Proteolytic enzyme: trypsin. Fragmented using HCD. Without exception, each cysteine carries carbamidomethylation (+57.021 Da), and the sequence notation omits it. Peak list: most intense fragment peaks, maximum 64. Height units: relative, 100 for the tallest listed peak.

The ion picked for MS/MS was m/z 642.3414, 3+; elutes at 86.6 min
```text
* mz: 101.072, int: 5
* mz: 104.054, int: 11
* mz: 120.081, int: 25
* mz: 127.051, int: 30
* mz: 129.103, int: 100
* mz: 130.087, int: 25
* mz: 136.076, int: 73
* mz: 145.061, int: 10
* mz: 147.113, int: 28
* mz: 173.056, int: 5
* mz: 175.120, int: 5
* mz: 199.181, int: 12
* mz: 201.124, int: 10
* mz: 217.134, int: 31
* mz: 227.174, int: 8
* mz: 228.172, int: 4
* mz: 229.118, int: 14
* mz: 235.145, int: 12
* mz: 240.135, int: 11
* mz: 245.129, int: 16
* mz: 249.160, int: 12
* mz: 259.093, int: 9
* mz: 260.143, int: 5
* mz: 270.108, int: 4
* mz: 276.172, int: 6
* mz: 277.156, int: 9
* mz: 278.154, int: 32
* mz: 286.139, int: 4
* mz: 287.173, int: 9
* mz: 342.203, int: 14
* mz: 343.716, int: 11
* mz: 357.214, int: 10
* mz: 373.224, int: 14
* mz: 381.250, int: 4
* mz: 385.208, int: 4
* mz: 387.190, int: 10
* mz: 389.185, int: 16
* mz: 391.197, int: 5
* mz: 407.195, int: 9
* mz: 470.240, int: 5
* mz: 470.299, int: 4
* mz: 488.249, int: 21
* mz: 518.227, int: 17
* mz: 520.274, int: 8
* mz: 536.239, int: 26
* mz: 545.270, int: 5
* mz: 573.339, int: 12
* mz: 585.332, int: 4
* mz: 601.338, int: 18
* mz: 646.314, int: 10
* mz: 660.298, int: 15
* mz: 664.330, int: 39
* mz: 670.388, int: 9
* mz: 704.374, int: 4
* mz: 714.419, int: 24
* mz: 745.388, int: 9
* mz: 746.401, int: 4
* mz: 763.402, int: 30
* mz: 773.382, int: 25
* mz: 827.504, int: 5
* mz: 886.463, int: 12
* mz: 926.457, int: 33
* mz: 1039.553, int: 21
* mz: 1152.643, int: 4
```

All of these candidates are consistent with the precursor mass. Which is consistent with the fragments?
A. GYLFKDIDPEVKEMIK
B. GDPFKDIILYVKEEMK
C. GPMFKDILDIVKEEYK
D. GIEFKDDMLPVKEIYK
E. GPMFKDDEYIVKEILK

Selected: B, GDPFKDIILYVKEEMK. Matched b and y ion counts: 3 for A, 17 for B, 1 for C, 1 for D and 1 for E.

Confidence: 99%
Annotation: 147.113 = y(1); 278.154 = y(2); 407.195 = y(3); 536.239 = y(4); 664.330 = y(5); 763.402 = y(6); 926.457 = y(7); 1039.553 = y(8); 520.274 = y(8)^2+; 1152.643 = y(9); 173.056 = b(2); 270.108 = b(3); 545.270 = b(5); 660.298 = b(6); 773.382 = b(7); 387.190 = b(7)^2+; 886.463 = b(8); 129.103 = y(1)-18; 130.087 = y(1)-17; 260.143 = y(2)-18; 389.185 = y(3)-18; 518.227 = y(4)-18; 646.314 = y(5)-18; 745.388 = y(6)-18; 746.401 = y(12)-17^2+; 145.061 = a(2); 199.181 = int. II-28; 201.124 = int. DI-28; 217.134 = int. PF-28; 227.174 = int. II; 228.172 = int. VK; 229.118 = int. DI; 245.129 = int. PF; 249.160 = int. LY-28; 259.093 = int. EE; 276.172 = int. FK; 277.156 = int. LY; 342.203 = int. DII; 357.214 = int. KDI; 373.224 = int. PFK; 391.197 = int. FKD; 470.299 = int. KDII; 488.249 = int. DPFK; 601.338 = int. PFKDI; 714.419 = int. PFKDII; 104.054 = Imm-M; 120.081 = Imm-F; 136.076 = Imm-Y